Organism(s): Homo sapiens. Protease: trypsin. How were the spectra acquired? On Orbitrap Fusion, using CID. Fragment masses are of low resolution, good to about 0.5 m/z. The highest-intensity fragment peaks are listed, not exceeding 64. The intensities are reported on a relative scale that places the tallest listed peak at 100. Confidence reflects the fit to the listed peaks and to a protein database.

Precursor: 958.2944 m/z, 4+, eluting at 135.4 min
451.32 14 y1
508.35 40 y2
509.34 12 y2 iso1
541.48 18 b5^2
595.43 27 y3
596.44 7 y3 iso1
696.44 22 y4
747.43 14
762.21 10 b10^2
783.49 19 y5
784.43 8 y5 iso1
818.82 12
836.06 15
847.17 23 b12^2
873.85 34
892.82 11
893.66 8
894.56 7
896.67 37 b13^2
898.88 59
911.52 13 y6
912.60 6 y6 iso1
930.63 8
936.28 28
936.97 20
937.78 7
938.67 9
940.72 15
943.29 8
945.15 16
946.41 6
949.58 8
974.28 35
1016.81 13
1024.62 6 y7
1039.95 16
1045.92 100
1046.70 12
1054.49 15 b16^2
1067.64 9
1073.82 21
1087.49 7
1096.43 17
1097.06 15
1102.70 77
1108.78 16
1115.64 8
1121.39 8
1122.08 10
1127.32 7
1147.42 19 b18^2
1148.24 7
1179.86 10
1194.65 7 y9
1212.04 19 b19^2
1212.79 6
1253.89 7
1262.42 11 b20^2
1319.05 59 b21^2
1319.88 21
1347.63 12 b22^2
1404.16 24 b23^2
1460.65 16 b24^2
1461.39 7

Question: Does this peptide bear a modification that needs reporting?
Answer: Yes, specifically a TMTpro tag on the N-terminus, a TMTpro tag on K5 and a TMTpro tag on K30.

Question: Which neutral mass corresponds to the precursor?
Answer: 3829.148 Da, calculated as (m/z − 1.00728) × 4.

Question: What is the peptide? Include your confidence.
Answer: [TMTpro]-SLSGK[TMTpro]PSGSLGIVSNNSVETIGLLQSTSGK[TMTpro] [0.99]